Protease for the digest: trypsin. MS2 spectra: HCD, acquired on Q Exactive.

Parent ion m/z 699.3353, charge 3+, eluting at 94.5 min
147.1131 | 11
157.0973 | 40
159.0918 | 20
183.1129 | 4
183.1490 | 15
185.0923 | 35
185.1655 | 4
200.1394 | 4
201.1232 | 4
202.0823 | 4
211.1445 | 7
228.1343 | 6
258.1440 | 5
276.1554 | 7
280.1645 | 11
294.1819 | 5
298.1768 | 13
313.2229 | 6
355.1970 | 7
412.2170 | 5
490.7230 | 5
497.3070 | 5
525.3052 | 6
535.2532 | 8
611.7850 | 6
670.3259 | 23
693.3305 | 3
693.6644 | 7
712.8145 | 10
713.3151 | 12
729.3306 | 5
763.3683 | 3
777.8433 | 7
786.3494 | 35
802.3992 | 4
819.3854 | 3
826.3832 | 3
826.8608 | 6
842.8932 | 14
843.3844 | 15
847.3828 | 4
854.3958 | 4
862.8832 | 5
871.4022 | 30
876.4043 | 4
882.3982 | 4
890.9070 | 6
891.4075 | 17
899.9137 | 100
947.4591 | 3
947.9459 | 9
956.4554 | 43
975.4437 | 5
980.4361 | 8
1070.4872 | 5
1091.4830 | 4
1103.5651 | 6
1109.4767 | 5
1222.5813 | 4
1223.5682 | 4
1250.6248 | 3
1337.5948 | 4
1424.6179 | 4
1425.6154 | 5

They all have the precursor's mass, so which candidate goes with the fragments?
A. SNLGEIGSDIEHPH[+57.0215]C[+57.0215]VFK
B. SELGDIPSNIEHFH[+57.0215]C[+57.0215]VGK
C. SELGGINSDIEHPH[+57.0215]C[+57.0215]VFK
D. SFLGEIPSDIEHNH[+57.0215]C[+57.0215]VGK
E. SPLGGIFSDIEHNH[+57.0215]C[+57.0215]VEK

E, peptide SPLGGIFSDIEHNH[+57.0215]C[+57.0215]VEK. Match counts for b and y ions: 6 for A, 3 for B, 3 for C, 2 for D and 23 for E.

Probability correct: 0.90
Assigned peaks: y1 147.1131, a2 157.0973, int PL-CO 183.1490, b2 185.0923, int PL 211.1445, int LGG 228.1343, y2-H2O 258.1440, y2 276.1554, b3-H2O 280.1645, b3 298.1768, b4 355.1970, b5 412.2170, y7 2+ 490.7230, a6 497.3070, b6 525.3052, y4 535.2532, y9 2+ 611.7850, y17 3+ 670.3259, prec-H2O 3+ 693.3305, prec-NH3 3+ 693.6644, y11 2+ 712.8145, y11 2+ isotope 713.3151, y5 729.3306, y12-NH3 2+ 777.8433, y12 2+ 786.3494, y13 2+ 842.8932, y6 843.3844, y14-NH3 2+ 862.8832, y14 2+ 871.4022, y15-H2O 2+ 890.9070, y15-NH3 2+ 891.4075, y15 2+ 899.9137, y16-H2O 2+ 947.4591, y16-NH3 2+ 947.9459, y16 2+ 956.4554, b17 2+ 975.4437, y7 980.4361, y8 1109.4767, y10 1337.5948, y11 1424.6179, y11 isotope 1425.6154